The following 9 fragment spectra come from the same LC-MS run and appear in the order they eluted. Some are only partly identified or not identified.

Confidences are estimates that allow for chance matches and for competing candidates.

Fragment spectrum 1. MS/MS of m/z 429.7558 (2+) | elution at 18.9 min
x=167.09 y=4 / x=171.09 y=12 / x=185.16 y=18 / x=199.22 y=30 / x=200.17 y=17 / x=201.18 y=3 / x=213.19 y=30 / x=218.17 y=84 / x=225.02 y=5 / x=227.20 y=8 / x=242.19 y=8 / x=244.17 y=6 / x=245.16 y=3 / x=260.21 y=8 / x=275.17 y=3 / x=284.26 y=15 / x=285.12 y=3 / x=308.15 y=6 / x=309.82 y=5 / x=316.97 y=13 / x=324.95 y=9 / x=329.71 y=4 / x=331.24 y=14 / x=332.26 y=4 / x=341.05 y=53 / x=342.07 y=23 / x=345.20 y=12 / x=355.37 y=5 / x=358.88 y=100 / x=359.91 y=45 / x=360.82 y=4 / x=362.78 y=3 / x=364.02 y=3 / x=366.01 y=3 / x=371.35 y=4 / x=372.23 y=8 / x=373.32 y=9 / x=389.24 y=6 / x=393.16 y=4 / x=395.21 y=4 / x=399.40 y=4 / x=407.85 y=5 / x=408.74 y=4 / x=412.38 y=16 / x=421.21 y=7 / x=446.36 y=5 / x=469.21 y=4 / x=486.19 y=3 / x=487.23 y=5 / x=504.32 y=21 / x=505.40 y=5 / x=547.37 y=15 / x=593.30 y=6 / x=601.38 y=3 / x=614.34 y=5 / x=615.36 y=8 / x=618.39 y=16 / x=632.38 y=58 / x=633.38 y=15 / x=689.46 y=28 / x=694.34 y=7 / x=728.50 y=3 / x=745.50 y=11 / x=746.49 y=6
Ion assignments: 372.23 b3 or y3; 615.36 y5 or b5; 694.34 b6-H2O; 728.50 y6
First choice: [Carbamyl]-SLKDKPK
Posterior probability: 35%
Also possible: LGLSVNKAG, probability 25%
More than one sequence is compatible with the scan.
Precursor neutral mass: 857.497 Da

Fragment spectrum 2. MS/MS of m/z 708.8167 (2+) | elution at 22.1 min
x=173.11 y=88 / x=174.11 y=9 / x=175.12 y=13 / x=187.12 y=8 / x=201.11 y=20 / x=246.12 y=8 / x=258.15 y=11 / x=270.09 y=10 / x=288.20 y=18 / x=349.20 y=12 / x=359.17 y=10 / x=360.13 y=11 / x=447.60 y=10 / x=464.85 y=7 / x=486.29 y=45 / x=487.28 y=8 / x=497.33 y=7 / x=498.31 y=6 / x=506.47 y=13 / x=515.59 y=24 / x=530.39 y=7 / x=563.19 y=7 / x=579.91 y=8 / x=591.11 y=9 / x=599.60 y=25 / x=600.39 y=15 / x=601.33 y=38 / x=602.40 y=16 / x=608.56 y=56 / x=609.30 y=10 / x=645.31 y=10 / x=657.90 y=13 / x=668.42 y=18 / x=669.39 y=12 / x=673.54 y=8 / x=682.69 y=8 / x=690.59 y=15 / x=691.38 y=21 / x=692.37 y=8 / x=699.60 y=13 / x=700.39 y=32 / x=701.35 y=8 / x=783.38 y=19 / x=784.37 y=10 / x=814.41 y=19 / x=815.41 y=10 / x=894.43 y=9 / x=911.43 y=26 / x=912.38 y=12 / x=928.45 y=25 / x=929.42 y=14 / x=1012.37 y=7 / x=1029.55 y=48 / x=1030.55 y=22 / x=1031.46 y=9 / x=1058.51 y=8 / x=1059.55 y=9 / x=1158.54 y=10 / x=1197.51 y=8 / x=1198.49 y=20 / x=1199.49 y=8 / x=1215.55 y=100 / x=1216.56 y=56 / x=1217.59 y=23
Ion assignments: 173.11 b2; 911.43 y8; 783.38 y7; 668.42 y6; 288.20 b3; 175.12 y1; 912.38 y8 M+1; 360.13 y3; 784.37 y7 M+1; 359.17 b4; 270.09 b3-H2O; 894.43 y8-NH3; 246.12 y2; 673.54 y12^2; 1058.51 y9; 497.33 y4
First choice: ATDAFQN[Deamidated]GNHNAR
Posterior probability: 70%
Also possible: ATDAFQNGN[Deamidated]HNAR, probability 20%
Positional isomers that this scan does not fully resolve.
Precursor neutral mass: 1415.619 Da

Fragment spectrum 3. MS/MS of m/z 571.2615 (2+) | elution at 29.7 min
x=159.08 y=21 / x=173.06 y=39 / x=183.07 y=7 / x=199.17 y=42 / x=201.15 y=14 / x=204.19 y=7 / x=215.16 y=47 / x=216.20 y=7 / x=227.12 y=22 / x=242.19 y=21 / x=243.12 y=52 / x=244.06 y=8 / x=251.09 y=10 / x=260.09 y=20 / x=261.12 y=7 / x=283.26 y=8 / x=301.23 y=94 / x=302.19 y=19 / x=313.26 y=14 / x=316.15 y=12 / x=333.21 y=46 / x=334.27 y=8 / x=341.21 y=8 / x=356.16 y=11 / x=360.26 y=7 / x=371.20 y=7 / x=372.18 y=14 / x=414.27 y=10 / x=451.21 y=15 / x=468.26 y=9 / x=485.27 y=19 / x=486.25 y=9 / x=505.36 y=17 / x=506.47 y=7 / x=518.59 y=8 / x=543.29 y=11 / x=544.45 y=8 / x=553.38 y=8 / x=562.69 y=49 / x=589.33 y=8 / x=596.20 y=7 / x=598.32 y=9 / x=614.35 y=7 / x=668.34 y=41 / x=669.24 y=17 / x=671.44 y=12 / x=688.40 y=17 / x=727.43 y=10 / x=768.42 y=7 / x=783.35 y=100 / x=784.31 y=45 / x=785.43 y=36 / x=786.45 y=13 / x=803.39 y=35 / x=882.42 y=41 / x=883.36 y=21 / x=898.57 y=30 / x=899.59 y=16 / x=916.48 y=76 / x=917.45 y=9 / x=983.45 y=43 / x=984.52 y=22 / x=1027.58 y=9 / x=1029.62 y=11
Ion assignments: 783.35 y6; 562.69 prec-H2O^2; 333.21 y2; 784.31 y6 M+1; 983.45 y8; 668.34 y5; 882.42 y7; 984.52 y8 M+1; 242.19 b3-H2O; 883.36 y7 M+1; 260.09 b3; 505.36 y4; 669.24 y5 M+1; 316.15 y2-NH3; 341.21 b4-H2O; 506.47 y4 M+1
First choice: SATVDYGDWK
Posterior probability: 99%
Chemical formula: C51H72N12O18 | Intensity explained: 37% | Precursor neutral mass: 1140.508 Da | Cleavage: one end was not made by the enzyme | Residues the ladder does not order: S1-A2, G7-D8, W9-K10

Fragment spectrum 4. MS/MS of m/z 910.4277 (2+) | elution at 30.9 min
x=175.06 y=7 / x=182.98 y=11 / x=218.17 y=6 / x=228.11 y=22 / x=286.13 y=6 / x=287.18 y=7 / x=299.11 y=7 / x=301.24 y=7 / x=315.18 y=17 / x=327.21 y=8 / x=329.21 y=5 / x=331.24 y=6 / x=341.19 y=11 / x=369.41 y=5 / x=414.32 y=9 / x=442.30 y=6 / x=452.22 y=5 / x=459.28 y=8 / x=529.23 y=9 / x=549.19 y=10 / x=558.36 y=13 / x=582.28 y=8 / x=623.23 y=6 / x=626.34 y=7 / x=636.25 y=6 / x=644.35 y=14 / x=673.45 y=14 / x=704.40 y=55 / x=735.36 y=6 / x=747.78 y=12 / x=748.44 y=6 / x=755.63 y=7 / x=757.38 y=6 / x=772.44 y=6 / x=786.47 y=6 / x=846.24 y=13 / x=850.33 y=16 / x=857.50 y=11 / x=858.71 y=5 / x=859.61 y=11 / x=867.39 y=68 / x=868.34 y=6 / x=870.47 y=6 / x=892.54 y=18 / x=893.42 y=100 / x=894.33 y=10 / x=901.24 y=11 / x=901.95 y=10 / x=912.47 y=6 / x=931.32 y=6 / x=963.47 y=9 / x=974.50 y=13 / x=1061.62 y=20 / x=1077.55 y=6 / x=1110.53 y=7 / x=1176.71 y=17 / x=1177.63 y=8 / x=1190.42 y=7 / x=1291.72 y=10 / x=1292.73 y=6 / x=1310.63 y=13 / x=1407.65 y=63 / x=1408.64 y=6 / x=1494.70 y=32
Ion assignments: 1176.71 y11; 673.45 a7; 644.35 b6; 846.24 b8-H2O or y16^2; 857.50 y8; 901.24 prec-H2O^2; 549.19 y5-NH3; 1291.72 y12; 529.23 b5; 414.32 b4; 963.47 b9; 1177.63 y11 M+1; 626.34 b6-H2O; 1110.53 b10; 301.24 b3; 1292.73 y12 M+1; 623.23 y6
First choice: KGDLDN[Deamidated]GYVFSGANAYK
Posterior probability: 90%
Chemical formula: C81H118N20O28 | Intensity explained: 19% | Precursor neutral mass: 1818.841 Da | Residues the ladder does not order: K1-D3, G7-V9, G12-K17

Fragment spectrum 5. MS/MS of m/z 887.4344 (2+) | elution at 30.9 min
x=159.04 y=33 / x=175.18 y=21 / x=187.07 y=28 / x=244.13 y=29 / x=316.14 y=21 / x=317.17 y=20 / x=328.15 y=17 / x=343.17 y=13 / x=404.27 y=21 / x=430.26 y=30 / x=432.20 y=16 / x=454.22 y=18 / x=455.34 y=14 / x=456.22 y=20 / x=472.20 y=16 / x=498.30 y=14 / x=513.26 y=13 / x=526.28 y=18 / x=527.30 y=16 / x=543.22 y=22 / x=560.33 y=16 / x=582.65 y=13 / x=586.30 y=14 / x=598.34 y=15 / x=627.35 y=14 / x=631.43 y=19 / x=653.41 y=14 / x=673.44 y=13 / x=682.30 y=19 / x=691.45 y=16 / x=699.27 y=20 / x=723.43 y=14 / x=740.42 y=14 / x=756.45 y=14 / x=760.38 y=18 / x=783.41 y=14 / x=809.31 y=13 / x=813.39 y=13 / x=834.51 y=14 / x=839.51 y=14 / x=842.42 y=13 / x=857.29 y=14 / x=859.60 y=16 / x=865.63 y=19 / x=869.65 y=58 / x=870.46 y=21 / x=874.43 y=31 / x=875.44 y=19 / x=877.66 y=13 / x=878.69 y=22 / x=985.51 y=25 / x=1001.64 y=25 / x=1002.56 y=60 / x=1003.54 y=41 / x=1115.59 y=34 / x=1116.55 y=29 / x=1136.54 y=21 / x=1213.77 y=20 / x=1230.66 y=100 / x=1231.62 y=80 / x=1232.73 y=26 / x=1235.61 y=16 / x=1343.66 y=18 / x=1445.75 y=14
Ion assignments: 1231.62 y11; 1003.54 y9; 159.04 a2; 430.26 b4; 1116.55 y10; 187.07 b2; 1232.73 y11 M+1; 985.51 y9-H2O; 878.69 prec-H2O^2; 543.22 b5; 404.27 y4; 175.18 y1; 316.14 b3; 317.17 y3; 875.44 y8; 631.43 y6; 760.38 y7; 526.28 b5-NH3
First choice: SVENIDIQN[Deamidated]ENLSAAR
Posterior probability: 55%
Also possible: SVENIDIQ[Deamidated]NENLSAAR, probability 25%; SVEN[Deamidated]IDIQNENLSAAR, probability 10%
Positional isomers that this scan does not fully resolve.
Precursor neutral mass: 1772.854 Da

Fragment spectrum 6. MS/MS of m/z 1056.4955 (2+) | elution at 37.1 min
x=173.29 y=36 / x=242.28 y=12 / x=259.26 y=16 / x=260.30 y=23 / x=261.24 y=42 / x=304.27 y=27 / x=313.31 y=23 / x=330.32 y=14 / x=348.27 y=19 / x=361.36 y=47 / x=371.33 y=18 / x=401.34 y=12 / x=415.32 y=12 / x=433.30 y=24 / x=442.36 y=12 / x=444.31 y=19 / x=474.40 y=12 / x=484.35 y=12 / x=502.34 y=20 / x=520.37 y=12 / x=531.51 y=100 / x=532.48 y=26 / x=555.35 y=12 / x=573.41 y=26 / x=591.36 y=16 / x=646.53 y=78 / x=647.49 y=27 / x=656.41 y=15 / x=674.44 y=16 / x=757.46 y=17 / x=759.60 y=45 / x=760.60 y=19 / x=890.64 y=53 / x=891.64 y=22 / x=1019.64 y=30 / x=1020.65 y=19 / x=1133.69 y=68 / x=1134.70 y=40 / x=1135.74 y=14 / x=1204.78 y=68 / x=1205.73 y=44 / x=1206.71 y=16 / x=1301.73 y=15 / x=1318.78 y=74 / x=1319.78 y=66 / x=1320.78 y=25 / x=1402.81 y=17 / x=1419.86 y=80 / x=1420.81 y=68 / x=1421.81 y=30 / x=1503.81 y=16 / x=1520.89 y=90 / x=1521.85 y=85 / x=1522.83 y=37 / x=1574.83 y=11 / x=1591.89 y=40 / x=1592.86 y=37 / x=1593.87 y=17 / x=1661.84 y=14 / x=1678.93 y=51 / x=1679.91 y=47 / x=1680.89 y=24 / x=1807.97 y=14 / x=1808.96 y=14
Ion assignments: 531.51 y5; 1521.85 y14; 646.53 y6; 1204.78 y11; 1420.81 y13; 1133.69 y10; 1319.78 y12; 890.64 y8; 361.36 y3; 1679.91 y16; 759.60 y7; 1205.73 y11 M+1; 1134.70 y10 M+1; 1592.86 y15; 1522.83 y14 M+1; 173.29 b2; 1019.64 y9; 1421.81 y13 M+1; 304.27 b3; 647.49 y6 M+1; 573.41 b6-H2O; 532.48 y5 M+1; 1320.78 y12 M+1; 1680.89 y16 M+1; 433.30 b4; 260.30 y2; 891.64 y8 M+1; 502.34 b5-H2O; 1020.65 y9 M+1; 760.60 y7 M+1; 1593.87 y15 M+1; 1402.81 y13-H2O; 1503.81 y14-H2O; 674.44 b7-H2O; 591.36 b6; 1301.73 y12-H2O; 1661.84 y16-H2O; 1808.96 y17; 474.40 y4; 242.28 y2-H2O; 520.37 b5; 415.32 b4-H2O; 1574.83 y15-H2O
First choice: TAMESATTN[Deamidated]ANEMIDGLTLK
Posterior probability: 65%
Also possible: TAMESATTNAN[Deamidated]EMIDGLTLK, probability 30%
Positional isomers that this scan does not fully resolve.
Precursor neutral mass: 2110.976 Da

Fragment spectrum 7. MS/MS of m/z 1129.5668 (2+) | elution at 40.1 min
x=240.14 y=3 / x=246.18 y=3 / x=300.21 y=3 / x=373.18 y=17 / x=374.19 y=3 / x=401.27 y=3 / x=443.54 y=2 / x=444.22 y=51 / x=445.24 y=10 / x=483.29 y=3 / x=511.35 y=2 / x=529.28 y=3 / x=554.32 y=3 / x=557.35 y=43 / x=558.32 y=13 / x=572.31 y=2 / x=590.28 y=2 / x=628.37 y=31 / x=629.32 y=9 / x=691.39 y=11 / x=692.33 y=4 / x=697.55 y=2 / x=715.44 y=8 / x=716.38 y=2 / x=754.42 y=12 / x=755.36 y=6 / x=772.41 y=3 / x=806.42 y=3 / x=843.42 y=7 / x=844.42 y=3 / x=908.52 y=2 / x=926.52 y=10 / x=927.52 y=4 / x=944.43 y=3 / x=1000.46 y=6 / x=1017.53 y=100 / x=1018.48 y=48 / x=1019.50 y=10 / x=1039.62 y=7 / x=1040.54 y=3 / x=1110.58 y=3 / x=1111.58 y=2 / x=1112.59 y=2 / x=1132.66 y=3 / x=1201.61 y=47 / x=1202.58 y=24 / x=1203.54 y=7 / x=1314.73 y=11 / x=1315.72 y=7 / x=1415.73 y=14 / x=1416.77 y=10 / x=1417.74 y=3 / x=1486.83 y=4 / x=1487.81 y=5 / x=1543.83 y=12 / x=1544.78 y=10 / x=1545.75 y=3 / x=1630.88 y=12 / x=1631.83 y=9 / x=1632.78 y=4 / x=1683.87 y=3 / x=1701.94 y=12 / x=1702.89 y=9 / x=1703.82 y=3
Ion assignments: 1017.53 y9; 444.22 b4; 1018.48 y9 M+1; 1201.61 y11; 557.35 b5; 628.37 b6; 1202.58 y11 M+1; 373.18 b3; 1415.73 y13; 558.32 b5 M+1; 754.42 b8-H2O; 1543.83 y15; 1701.94 y17; 1630.88 y16; 691.39 y6; 1314.73 y12; 1416.77 y13 M+1; 445.24 b4 M+1; 926.52 b10-H2O; 1544.78 y15 M+1; 1702.89 y17 M+1; 629.32 b6 M+1; 1631.83 y16 M+1; 715.44 b7; 843.42 b9; 1039.62 b11-H2O; 1315.72 y12 M+1; 1000.46 y9-NH3; 1487.81 y14 M+1; 1486.83 y14; 692.33 y6 M+1; 1683.87 y17-H2O; 844.42 b9 M+1; 529.28 a5; 246.18 y2; 374.19 b3 M+1; 240.14 b2-H2O; 944.43 b10; 1110.58 b12-H2O; 1040.54 b11-H2O M+1; 806.42 y7; 772.41 b8; 716.38 b7 M+1; 572.31 y5-H2O; 697.55 b7-H2O; 590.28 y5
First choice: [Carbamyl]-TLDAIASGATIAIPNDTTNEAR
Posterior probability: 90%
Chemical formula: C93H156N28O37 | Intensity explained: 90% | Precursor neutral mass: 2257.119 Da | Residues the ladder does not order: T1-D3, A12-I13, P14-N15, T18-E20, A21-R22

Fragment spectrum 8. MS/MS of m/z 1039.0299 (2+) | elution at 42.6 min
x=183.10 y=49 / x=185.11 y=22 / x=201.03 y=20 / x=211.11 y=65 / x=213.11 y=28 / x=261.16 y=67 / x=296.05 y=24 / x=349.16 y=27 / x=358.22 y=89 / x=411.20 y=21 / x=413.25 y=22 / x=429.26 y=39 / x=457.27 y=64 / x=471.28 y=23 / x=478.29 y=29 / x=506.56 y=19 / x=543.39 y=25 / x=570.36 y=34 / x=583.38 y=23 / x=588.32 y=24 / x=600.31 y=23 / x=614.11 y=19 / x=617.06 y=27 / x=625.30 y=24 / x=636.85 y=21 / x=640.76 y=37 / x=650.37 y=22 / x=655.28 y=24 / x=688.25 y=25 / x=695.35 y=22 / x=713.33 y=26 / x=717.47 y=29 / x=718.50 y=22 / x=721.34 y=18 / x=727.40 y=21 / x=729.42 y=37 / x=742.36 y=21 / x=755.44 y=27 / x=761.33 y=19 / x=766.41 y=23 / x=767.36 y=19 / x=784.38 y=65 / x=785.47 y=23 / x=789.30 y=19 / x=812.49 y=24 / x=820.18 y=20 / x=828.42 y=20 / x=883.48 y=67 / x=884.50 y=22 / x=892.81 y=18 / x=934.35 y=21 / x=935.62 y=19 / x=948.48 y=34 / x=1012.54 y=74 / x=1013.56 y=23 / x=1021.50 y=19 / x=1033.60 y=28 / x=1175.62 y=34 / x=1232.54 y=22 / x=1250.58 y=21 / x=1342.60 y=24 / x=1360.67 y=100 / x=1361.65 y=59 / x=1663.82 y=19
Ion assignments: 1360.67 b13; 1012.54 b10; 261.16 y2; 883.48 b9; 784.38 b8; 1361.65 b13 M+1; 1175.62 b11; 717.47 y6; 713.33 b7; 1342.60 b13-H2O; 1013.56 b10 M+1; 785.47 b8 M+1; 766.41 b8-H2O; 413.25 b4; 1232.54 b12; 695.35 b7-H2O; 828.42 y7-NH3
First choice: ILGEN[Deamidated]GQAVEYGQPLFVIE
Posterior probability: 90%
Also possible: ILGENGQ[Deamidated]AVEYGQPLFVIE, probability 5%
Positional isomers that this scan does not fully resolve.
Chemical formula: C95H145N21O31 | Intensity explained: 35% | Precursor neutral mass: 2076.045 Da | Residues the ladder does not order: I1-E4, N5-Q7, P14-V17, I18-E19

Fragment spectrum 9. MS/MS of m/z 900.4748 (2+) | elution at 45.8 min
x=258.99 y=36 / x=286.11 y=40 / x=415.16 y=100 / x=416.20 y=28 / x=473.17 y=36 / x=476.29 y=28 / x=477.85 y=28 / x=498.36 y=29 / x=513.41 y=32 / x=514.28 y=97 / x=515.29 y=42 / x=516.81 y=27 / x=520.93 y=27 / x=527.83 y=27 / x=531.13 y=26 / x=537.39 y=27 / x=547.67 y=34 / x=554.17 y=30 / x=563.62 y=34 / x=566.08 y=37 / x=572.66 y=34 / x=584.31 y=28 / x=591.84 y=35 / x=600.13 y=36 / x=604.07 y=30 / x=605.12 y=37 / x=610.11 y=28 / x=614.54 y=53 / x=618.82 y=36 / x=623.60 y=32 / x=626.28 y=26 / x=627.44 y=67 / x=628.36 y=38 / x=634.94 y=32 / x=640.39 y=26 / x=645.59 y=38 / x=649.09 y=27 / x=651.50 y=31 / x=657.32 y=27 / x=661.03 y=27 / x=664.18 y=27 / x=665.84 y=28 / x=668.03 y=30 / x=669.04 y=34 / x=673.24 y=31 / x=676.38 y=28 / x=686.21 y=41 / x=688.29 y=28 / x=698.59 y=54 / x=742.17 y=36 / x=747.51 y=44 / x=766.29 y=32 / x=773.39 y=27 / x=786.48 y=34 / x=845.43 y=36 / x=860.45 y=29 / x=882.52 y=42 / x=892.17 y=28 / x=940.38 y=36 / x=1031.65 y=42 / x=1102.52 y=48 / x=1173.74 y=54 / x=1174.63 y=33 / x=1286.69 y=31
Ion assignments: 415.16 b3; 514.28 b4; 627.44 b5; 1173.74 y12; 698.59 b6; 1102.52 y11; 747.51 y7; 1031.65 y10; 515.29 b4 M+1; 286.11 b2; 940.38 b9; 1174.63 y12 M+1; 1286.69 y13; 860.45 y8; 676.38 y6; 476.29 y4; 416.20 b3 M+1
First choice: [Carbamyl]-IEEVLAANGIASLEEAK
Posterior probability: 90%
Chemical formula: C77H130N20O29 | Intensity explained: 35% | Precursor neutral mass: 1798.935 Da | Residues the ladder does not order: I1-E2, N8-G9, S12-L13, E14-K17

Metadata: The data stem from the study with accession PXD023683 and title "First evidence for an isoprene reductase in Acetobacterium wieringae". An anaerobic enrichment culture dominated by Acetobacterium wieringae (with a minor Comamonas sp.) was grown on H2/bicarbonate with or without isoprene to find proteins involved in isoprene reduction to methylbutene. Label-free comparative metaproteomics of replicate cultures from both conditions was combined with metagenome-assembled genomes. Pooled cell aggregates bead-beaten, 30 kDa filter washed, FASP with DTT/iodoacetamide and trypsin; nanoLC C18 30 min gradient, Orbitrap Fusion Lumos positive ESI data-dependent acquisition, label-free. The digesting enzyme was trypsin. How were the spectra acquired? On Orbitrap Fusion Lumos, using HCD. Fragments were measured at unit resolution, so match them within 0.5 m/z.